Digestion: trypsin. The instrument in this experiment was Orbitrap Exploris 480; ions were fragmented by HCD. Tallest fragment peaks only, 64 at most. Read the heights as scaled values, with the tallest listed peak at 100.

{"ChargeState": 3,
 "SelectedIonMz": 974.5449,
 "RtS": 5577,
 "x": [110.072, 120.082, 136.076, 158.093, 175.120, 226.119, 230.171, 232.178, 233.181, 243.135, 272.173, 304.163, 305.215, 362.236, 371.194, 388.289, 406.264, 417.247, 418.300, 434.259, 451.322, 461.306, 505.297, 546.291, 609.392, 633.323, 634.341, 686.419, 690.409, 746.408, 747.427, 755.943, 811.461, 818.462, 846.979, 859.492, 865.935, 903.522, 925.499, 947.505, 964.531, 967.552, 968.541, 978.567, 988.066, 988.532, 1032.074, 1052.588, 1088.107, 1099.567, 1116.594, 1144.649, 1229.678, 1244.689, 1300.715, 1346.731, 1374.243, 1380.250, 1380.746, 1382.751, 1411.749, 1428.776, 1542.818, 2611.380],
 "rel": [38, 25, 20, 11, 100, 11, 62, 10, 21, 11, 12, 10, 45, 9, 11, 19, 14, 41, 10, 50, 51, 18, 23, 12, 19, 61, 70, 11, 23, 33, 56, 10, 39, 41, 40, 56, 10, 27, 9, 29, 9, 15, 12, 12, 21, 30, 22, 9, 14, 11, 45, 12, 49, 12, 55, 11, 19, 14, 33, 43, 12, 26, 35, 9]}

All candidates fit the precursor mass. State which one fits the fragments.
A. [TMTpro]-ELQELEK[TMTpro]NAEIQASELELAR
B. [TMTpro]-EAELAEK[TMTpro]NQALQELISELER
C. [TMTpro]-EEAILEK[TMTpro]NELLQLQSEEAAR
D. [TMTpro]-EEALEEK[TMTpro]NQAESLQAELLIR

[TMTpro]-EAELAEK[TMTpro]NQALQELISELER (B). The b and y ions that match come to 4 for A, 30 for B, 8 for C and 8 for D.

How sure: secure
Assigned peaks:
y1-NH3	158.093
y1	175.120
int EL	243.135
y2	304.163
intact tag	305.215
int LQE	371.194
a1	406.264
y3	417.247
b1	434.259
b2	505.297
y4	546.291
y5	633.323
b3	634.341
b7++	690.409
y6	746.408
b4	747.427
b9++	811.461
b5	818.462
b10++	846.979
y7	859.492
b11++	903.522
b6	947.505
b12++	967.552
prec-H2O+++	968.541
y14++	988.066
y8	988.532
b13++	1032.074
y15++	1052.588
y16++	1088.107
y9-NH3	1099.567
y9	1116.594
y17++	1144.649
y10	1229.678
y19++	1244.689
y11	1300.715
y12-NH3	1411.749
y12	1428.776
y13	1542.818